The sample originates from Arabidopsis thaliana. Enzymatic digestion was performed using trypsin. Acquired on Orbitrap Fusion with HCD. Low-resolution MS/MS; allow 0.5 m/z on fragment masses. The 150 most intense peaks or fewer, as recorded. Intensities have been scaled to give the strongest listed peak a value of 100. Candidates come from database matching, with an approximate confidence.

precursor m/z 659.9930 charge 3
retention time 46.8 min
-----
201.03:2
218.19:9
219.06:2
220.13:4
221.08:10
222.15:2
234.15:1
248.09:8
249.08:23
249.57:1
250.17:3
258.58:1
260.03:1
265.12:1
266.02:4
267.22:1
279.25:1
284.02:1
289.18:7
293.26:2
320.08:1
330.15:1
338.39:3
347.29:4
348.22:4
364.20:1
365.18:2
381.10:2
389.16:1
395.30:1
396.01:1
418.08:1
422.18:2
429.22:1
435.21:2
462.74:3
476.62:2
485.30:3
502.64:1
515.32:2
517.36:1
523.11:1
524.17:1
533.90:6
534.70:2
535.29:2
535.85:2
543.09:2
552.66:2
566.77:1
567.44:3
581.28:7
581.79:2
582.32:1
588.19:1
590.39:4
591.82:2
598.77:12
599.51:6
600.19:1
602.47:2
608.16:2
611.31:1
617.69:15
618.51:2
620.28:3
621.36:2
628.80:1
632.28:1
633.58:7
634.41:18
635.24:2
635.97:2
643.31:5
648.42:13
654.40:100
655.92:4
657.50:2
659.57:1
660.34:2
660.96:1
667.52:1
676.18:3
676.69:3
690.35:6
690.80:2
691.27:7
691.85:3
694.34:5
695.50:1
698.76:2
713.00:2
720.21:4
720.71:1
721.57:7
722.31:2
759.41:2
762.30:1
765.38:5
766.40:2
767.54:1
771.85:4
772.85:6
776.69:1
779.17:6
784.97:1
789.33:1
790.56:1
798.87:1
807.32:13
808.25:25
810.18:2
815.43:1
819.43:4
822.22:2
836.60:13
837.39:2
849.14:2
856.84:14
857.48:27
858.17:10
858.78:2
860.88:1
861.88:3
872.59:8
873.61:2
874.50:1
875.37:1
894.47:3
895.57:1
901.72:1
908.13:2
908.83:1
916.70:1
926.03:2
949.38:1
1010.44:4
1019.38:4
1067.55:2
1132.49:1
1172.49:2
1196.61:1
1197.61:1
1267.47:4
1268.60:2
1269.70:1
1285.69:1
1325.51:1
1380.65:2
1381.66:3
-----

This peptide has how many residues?
The peptide is 17 residues long.

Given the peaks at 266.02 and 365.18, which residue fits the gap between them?
The two peaks differ by 99.16; this matches valine (V), residue mass 99.07.

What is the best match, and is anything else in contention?
QHVGDRLYDEALYEAAK 99%

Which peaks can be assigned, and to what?
218.19 y_2
248.09 b_2-H2O
249.08 b_2-NH3
266.02 b_2
289.18 y_3
365.18 b_3
485.30 b_8++
581.28 y_5
598.77 b_10-NH3++ or b_10-H2O++
617.69 y_16+++
654.40 p-H2O+++
694.34 y_6
695.50 y_6 13C
721.57 y_12++
765.38 y_7
766.40 y_7 13C
779.17 y_13++
807.32 y_14++
836.60 b_14-H2O++
856.84 y_15++
894.47 y_8
895.57 y_8 13C